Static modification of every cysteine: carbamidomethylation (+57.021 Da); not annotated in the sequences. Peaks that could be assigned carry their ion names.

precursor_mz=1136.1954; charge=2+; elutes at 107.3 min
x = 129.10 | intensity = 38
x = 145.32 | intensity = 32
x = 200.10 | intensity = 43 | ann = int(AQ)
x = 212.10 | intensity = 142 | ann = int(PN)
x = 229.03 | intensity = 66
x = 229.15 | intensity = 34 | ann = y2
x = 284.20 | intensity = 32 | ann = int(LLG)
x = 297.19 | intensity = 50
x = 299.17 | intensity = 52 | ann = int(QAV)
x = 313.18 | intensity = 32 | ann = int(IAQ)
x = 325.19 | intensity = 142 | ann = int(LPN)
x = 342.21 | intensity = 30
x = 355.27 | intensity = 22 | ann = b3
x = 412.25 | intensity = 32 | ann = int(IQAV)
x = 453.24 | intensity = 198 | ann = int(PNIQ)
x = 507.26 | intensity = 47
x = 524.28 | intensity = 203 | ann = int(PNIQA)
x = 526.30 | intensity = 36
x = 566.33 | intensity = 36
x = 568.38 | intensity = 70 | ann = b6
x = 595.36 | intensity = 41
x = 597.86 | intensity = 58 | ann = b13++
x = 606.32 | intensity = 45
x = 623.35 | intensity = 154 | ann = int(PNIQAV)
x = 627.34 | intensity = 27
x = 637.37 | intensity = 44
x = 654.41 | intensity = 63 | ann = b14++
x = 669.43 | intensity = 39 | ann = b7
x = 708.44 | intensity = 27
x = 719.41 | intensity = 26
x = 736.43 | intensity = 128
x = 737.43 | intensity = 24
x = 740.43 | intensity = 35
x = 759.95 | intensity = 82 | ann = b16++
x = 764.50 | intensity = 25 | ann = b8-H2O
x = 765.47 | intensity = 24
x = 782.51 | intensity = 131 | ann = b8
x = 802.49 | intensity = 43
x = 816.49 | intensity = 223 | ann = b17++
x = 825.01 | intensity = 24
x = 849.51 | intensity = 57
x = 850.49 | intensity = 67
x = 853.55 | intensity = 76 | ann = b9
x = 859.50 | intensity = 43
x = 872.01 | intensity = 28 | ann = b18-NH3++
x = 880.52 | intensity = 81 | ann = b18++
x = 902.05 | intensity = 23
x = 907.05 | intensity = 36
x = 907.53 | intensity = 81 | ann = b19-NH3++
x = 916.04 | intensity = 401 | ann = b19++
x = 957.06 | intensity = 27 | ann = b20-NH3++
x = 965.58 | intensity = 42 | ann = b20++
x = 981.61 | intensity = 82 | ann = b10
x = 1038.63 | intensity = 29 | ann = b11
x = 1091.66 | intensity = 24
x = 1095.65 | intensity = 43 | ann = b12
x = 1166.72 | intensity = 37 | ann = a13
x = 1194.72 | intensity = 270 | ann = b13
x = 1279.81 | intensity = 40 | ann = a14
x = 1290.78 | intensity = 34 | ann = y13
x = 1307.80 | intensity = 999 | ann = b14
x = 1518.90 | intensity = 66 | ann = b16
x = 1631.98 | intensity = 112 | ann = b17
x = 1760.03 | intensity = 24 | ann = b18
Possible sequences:
  KLLGGVTIAQGGVLPNIQAVLLP, probability 99%
PTMs: none; Elemental formula: C105H183N27O28; Calculated mass: 2270.3726 Da; Error: +1.6 ppm; Bond coverage: 16 of 22; Residues whose order the peaks leave open: K1-L3, G4-V6, P15-N16, L22-P23

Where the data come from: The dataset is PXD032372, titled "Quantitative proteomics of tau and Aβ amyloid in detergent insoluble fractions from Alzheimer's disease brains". Origin (species): Homo sapiens. Conditions of this sample: material: frontal cortex; clinical group: Alzheimer's disease. Protein digestion was performed with Lys-N. Tandem mass spectra were obtained on Orbitrap Eclipse by means of HCD fragmentation.